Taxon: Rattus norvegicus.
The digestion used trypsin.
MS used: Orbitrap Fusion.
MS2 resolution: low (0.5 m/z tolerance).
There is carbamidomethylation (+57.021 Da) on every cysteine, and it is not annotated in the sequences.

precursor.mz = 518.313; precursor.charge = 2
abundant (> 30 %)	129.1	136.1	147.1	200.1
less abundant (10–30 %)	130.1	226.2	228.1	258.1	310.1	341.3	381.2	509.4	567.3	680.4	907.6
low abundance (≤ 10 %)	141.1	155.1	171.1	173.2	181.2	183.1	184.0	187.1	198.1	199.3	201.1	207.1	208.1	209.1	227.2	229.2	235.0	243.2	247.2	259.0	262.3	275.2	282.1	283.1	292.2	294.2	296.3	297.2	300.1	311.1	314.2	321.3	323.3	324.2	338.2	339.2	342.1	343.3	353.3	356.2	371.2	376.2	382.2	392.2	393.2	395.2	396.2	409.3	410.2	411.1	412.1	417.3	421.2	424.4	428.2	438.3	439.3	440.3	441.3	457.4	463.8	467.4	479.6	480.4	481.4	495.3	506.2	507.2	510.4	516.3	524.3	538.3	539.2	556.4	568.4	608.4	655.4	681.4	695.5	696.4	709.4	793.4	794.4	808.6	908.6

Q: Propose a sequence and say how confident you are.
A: VLQSKAVYK (secure)

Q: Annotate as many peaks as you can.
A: 129.1 [y1-H2O], 136.1 [imm Y], 147.1 [y1], 310.1 [y2], 509.4 [prec-H2O(2+)], 341.3 [b3], 292.2 [y2-H2O], 410.2 [b4-H2O], 556.4 [b5], 324.2 [b3-NH3], 428.2 [b4], 323.3 [b3-H2O], 695.5 [y6], 709.4 [b7-NH3], 409.3 [y3], 608.4 [y5]